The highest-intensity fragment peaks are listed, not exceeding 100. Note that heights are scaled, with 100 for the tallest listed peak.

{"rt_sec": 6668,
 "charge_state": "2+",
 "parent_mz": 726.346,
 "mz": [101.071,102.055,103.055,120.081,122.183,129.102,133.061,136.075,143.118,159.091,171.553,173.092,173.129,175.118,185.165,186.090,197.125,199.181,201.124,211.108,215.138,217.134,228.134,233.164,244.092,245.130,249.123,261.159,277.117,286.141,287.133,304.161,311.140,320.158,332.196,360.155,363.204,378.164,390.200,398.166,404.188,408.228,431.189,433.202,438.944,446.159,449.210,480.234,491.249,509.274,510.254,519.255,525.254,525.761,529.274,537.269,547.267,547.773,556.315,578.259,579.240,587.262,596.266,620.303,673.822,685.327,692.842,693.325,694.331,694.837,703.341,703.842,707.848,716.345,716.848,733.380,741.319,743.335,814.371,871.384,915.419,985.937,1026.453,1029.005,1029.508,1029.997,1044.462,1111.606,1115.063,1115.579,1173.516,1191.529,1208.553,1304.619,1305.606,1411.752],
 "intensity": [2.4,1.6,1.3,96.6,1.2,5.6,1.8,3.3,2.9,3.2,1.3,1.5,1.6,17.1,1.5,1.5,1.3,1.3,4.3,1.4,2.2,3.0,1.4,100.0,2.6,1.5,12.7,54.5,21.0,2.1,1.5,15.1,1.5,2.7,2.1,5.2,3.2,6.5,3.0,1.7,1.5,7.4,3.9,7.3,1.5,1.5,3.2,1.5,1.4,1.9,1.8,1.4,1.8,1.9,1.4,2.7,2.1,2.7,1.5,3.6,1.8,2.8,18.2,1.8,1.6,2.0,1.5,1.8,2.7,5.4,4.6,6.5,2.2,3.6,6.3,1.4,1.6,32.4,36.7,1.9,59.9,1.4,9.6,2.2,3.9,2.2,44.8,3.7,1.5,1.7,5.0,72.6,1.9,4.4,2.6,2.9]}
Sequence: FLFETAFYEER (confident)
Molecular formula: C70H94N14O20
Share of listed intensity explained: 82%
Cleavages seen: 10 of 10
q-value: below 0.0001
Protein match: Oligoendopeptidase F (BATR1942_14395, A0ABN3ZHZ2)
Taxon: Bacillus atrophaeus
Order not shown by the fragments: none
Identified fragments: 102.055 -> immonium E, 120.081 -> immonium F, 136.075 -> immonium Y, 173.092 -> int(TA), 175.118 -> y1+, 233.164 -> a2+, 249.123 -> int(FE-CO), 261.159 -> b2+, 277.117 -> int(FE), 287.133 -> y2-NH3+, 304.161 -> y2+, 311.140 -> int(FY), 320.158 -> int(TAF), 360.155 -> int(FET-H2O), 378.164 -> int(FET), 390.200 -> int(LFE), 408.228 -> b3+, 433.202 -> y3+, 449.210 -> y7-H2O++, 491.249 -> int(LFET), 509.274 -> a4+, 519.255 -> b4-H2O+, 537.269 -> b4+, 578.259 -> y4-H2O+, 579.240 -> y4-NH3+, 587.262 -> y9-H2O++, 596.266 -> y4+, 620.303 -> b5-H2O+, 743.335 -> y5+, 814.371 -> y6+, 915.419 -> y7+, 1026.453 -> y8-H2O+, 1044.462 -> y8+, 1173.516 -> y9-H2O+, 1191.529 -> y9+, 1304.619 -> y10+

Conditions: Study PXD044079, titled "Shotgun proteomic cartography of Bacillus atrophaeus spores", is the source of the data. Sample organism: Bacillus atrophaeus ATCC 9372. Recorded for this sample: strain: ATCC 9372; material: spores; extract: SDS-PAGE single band, trypsin digest. Proteolytic enzyme: trypsin. Tandem mass spectra were obtained on Q Exactive HF.